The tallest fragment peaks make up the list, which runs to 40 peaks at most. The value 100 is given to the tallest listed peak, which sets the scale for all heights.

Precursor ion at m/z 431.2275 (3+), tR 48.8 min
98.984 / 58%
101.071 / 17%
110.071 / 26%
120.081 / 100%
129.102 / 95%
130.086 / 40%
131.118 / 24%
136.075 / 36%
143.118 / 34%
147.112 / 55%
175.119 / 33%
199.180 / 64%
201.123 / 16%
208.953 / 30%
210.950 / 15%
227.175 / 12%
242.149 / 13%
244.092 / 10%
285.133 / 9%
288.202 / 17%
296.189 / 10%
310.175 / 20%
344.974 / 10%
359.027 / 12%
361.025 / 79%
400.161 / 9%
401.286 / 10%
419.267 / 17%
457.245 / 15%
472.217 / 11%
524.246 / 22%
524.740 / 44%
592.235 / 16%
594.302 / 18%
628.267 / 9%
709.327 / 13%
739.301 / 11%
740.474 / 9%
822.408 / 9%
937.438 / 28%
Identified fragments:
- 147.11: y1 +K
- 310.18: y2 +Y
- 457.25: y3 +F
- 594.30: y4 +H
- 709.33: y5 +D
- 822.41: y6 +L
- 937.44: y7 +D
- 227.18: b2 +IL
- 129.10: y1-H2O
- 130.09: y1-NH3
- 524.25: y8-H2O 2+
- 524.74: y8-NH3 2+
- 199.18: a2
- 242.15: internal LQ
- 244.09: internal QD
- 285.13: internal HF
- 400.16: internal DHF
- 101.07: Q immonium
- 110.07: H immonium
- 120.08: F immonium
- 136.08: Y immonium
Candidate: ILQDLDHFYK
Match confidence: almost certain
Competing matches: none found
Monoisotopic mass: 1290.6608 Da | Precursor error: -0.1 ppm | Explained intensity: 61% | Protein match: AAA+ ATPase domain-containing protein (Moth_0638, Q2RKS3) | Organism: Moorella thermoacetica | Measured neutral mass: 1290.661 Da

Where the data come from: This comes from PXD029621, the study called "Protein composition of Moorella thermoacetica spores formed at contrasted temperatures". The sample derives from Moorella thermoacetica ATCC 39073. The sample: strain: ATCC 39073; material: spores; treatment: sporulation at 55 °C; medium: meat liver agar; extract: total spore protein extract. Protease: trypsin. The instrument in this experiment was Exactive Plus; ions were fragmented by HCD.